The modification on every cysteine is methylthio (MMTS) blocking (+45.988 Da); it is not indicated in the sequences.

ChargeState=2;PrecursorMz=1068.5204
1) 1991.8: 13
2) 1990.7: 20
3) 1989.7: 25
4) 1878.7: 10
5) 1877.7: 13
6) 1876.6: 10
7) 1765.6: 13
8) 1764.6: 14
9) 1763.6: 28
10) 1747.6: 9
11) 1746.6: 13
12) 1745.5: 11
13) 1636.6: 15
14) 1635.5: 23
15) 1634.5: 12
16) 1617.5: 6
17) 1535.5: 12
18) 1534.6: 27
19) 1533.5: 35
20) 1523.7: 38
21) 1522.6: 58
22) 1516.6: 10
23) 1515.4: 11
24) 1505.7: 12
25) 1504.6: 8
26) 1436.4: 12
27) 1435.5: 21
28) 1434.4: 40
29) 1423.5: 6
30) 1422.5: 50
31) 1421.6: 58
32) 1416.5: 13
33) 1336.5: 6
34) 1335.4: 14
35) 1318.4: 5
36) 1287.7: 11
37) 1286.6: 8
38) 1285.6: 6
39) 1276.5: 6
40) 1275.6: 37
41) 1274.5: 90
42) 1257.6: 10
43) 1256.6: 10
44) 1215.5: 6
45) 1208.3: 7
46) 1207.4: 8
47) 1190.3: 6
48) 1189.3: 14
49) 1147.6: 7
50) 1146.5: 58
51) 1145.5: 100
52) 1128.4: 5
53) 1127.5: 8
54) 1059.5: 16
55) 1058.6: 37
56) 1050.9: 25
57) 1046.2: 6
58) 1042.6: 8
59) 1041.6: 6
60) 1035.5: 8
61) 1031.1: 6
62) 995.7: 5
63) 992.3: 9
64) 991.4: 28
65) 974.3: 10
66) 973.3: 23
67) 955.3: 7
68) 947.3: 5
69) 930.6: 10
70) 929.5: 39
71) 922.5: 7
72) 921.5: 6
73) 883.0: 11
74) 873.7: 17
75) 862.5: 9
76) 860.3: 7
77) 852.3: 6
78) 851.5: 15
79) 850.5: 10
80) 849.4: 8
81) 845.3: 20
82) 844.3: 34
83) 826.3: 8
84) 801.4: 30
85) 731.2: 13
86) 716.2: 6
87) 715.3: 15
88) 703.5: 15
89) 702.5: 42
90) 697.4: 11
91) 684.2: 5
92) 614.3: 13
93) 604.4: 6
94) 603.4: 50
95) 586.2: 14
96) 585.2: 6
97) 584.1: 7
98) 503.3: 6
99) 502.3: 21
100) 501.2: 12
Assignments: {"b4": 501.2, "y4": 502.3, "y4 isotope": 503.3, "y5-NH3 or a5": 586.2, "y5": 603.4, "y5 isotope": 604.4, "b5": 614.3, "y6-H2O": 684.2, "y6": 702.5, "y6 isotope": 703.5, "b6": 715.3, "b6 isotope": 716.2, "y7": 801.4, "b7-H2O": 844.3, "b7-H2O isotope": 845.3, "b7": 862.5, "y8": 929.5, "y8 isotope": 930.6, "b8-H2O": 973.3, "b8-H2O isotope": 974.3, "b8": 991.4, "b8 isotope": 992.3, "y9-NH3": 1041.6, "y9": 1058.6, "y10-H2O": 1127.5, "y10": 1145.5, "y10 isotope": 1146.5, "b10-H2O": 1189.3, "b10-H2O isotope": 1190.3, "b10": 1207.4, "b10 isotope": 1208.3, "y11-H2O": 1256.6, "y11-H2O isotope": 1257.6, "y11": 1274.5, "y11 isotope": 1275.6, "b11-NH3": 1318.4, "b11": 1335.4, "b11 isotope": 1336.5, "b12-H2O": 1416.5, "y12": 1421.6, "y12 isotope": 1422.5, "b12": 1434.4, "b12 isotope": 1435.5, "y13-H2O": 1504.6, "b13-H2O": 1515.4, "y13": 1522.6, "y13 isotope": 1523.7, "b13": 1533.5, "b13 isotope": 1534.6, "b14-NH3": 1617.5, "b14": 1634.5, "y14": 1635.5, "y14 isotope": 1636.6, "b15-H2O": 1745.5, "b15": 1763.6, "b15 isotope": 1764.6, "b16": 1876.6, "b16 isotope": 1877.7, "b17": 1989.7, "b17 isotope": 1990.7}
Putative IDs:
1. GFCFITFESEQVVTELLK, 99%
Mods: only the fixed ones
Molecular formula: C98H150N20O29S2
Error: -2.6 ppm
Bond coverage: 14 of 17
Species: Bemisia tabaci
Neutral mass: 2135.026 Da
Residues whose order the peaks leave open: G1-F4

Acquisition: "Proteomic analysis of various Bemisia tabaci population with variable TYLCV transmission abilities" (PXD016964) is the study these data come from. This sample is of Bemisia tabaci origin. The sample: material: whole adult insects; medium: cotton seedlings. Digestion: trypsin. Acquisition instrument: LTQ Orbitrap Velos. The fragment scans are low resolution (about ±0.5 m/z).